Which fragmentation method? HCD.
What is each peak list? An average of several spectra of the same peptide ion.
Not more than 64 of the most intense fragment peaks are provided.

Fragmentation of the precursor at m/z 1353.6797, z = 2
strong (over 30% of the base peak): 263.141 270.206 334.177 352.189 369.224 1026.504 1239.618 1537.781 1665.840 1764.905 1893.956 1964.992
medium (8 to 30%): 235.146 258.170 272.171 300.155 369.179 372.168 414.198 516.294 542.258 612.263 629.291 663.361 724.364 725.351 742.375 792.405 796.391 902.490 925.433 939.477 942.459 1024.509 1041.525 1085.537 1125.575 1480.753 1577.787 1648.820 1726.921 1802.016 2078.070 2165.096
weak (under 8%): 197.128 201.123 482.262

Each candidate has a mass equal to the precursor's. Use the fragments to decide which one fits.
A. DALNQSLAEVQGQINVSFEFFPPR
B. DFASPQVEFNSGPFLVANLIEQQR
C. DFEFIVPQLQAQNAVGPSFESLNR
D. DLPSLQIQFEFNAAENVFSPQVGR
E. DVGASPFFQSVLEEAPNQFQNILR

Choice A, DALNQSLAEVQGQINVSFEFFPPR. Matched b and y ions: 24 for A, 0 for B, 0 for C, 1 for D and 1 for E.

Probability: 99%
Labelled peaks:
201.12 → int SL
272.17 → y2
300.16 → b3
334.18 → int VSF
369.22 → y3
414.20 → b4
516.29 → y4
542.26 → b5
612.26 → b6-NH3
629.29 → b6
663.36 → y5
724.36 → b7-H2O
725.35 → b7-NH3
742.38 → b7
792.41 → y6
796.39 → b8-NH3
925.43 → b9-NH3
939.48 → y7
942.46 → b9
1026.50 → y8
1041.53 → b10
1125.58 → y9
1239.62 → y10
1480.75 → y12
1537.78 → y13
1648.82 → y14-NH3
1665.84 → y14
1764.91 → y15
1893.96 → y16
1964.99 → y17
2078.07 → y18
2165.10 → y19